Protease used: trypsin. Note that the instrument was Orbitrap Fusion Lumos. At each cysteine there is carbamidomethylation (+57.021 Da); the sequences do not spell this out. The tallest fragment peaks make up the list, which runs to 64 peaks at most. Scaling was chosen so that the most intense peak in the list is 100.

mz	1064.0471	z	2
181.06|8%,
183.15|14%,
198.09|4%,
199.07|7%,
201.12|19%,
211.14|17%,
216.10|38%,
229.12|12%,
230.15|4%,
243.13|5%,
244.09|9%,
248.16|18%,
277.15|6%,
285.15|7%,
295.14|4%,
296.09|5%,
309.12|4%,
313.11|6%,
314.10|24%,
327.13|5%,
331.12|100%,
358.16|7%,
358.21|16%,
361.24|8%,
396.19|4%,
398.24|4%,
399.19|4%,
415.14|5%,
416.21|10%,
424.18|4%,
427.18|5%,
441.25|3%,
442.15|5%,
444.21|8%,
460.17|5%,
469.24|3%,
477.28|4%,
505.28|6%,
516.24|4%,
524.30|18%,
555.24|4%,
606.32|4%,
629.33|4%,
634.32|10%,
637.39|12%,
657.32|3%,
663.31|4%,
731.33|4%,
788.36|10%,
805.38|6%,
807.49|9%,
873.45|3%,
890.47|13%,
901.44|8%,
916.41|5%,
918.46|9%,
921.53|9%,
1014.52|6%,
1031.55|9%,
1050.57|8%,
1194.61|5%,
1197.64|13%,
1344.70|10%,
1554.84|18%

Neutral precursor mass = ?
2126.080 Da, found by subtracting 1.00728 from the m/z and multiplying the difference by 2.

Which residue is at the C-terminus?
Lysine, i.e. K.

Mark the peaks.
248.16 is y(2) +TK | 361.24 is y(3) +I | 524.30 is y(4) +Y | 637.39 is y(5) +L | 807.49 is y(7) +GL | 921.53 is y(8) +N | 1050.57 is y(9) +E | 1197.64 is y(10) +F | 1344.70 is y(11) +F | 1554.84 is y(13) +PL | 216.10 is b(2) +SQ | 331.12 is b(3) +D | 444.21 is b(4) +L | 230.15 is y(2)-18 | 890.47 is y(15)-17(2+) | 198.09 is b(2)-18 | 199.07 is b(2)-17 | 313.11 is b(3)-18 | 314.10 is b(3)-17 | 427.18 is b(4)-17 | 555.24 is b(5)-18 | 416.21 is a(4) | 183.15 is PL-28 internal | 201.12 is DL-28 internal | 211.14 is PL internal | 229.12 is DL internal | 243.13 is LE internal | 244.09 is QD internal | 277.15 is LY internal | 285.15 is NGL internal | 295.14 is FF internal | 358.16 is DLE internal | 358.21 is PLF internal | 398.24 is NGLL internal | 424.18 is FFE internal | 505.28 is PLFF internal | 634.32 is PLFFE internal

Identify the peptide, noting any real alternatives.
{"SQDLEPLFFENGLLYITK": 0.99}

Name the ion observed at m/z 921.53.
The m/z 921.53 peak is y(8), meaning the last 8 residues (NGLLYITK), charge 1+.

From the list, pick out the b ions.
b2, b3 and b4.

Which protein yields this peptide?
Acylneuraminate cytidylyltransferase (Fjoh_0307, A5FN76), residues 157 to 174.

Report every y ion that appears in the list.
y2, y3, y4, y5, y7, y8, y9, y10, y11 and y13.